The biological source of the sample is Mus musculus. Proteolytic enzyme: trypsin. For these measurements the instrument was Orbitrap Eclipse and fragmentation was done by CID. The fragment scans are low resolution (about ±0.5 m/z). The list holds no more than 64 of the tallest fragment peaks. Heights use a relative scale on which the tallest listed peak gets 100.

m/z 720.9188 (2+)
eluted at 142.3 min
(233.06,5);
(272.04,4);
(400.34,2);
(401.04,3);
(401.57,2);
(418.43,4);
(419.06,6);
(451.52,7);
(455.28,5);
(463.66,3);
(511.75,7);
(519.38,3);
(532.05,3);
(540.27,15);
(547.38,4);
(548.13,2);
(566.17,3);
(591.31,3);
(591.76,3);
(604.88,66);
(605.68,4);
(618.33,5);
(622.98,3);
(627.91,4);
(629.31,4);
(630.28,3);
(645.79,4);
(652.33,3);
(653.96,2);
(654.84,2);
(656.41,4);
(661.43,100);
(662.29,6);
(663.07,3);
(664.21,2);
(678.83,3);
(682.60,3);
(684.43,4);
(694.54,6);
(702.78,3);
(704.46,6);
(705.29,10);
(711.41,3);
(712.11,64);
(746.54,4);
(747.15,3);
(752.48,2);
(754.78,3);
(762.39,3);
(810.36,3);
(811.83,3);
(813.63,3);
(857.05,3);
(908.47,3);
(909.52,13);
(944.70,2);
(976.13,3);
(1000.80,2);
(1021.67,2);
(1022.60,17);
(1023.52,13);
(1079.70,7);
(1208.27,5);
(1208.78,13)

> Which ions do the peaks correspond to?
* 233.06 = y2
* 418.43 = b1
* 419.06 = y4
* 519.38 = b2
* 618.33 = b3
* 705.29 = b4
* 712.11 = precursor-H2O++
* 762.39 = b5
* 909.52 = b6
* 1022.60 = b7
* 1079.70 = b8
* 1208.78 = b9

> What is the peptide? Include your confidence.
  (tmtpro)-LTVSGFLGELT | very strong, 99%

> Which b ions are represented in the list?
b1, b2, b3, b4, b5, b6, b7, b8 and b9.

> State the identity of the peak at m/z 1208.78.
The ion b9 accounts for m/z 1208.78: the first 9 residues (LTVSGFLGE), charge 1+.

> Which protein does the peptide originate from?
S-arrestin (Sag, P20443), residues 334 to 344.

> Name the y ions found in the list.
y2 and y4.